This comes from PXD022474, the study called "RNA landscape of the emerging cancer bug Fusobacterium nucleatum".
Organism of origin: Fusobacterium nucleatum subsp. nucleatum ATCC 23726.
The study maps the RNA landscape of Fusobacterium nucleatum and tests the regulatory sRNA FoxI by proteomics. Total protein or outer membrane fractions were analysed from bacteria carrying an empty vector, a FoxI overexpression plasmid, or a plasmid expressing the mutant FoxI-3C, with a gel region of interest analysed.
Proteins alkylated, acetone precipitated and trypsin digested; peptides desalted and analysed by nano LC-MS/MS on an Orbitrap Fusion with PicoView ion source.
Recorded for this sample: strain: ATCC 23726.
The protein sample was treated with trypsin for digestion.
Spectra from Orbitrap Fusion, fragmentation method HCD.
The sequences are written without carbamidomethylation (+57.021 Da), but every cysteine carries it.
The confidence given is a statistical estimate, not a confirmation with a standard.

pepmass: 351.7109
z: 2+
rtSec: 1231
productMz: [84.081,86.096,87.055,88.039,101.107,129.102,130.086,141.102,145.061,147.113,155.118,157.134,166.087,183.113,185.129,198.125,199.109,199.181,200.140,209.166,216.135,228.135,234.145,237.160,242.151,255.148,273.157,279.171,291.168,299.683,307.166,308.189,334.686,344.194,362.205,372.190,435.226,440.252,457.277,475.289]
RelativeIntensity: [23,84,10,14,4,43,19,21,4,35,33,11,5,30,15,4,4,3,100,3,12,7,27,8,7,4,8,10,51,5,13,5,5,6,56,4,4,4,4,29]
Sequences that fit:
* NILAGSK, probability 99%
Modifications: none; Mass error: +0.1 ppm; Intensity explained: 76%; Backbone bonds with an ion: 5 of 6; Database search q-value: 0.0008
Annotated peaks: {"84.081": "immonium K-NH3", "86.096": "immonium L/I", "87.055": "a1", "101.107": "immonium K", "129.102": "y1-H2O", "130.086": "y1-NH3", "145.061": "GS internal", "147.113": "y1", "157.134": "LA-CO internal", "185.129": "LA internal", "200.140": "a2", "216.135": "y2-H2O", "228.135": "b2", "234.145": "y2", "242.151": "LAG internal", "273.157": "y3-H2O", "291.168": "y3", "344.194": "y4-H2O", "362.205": "y4", "457.277": "y5-H2O", "475.289": "y5"}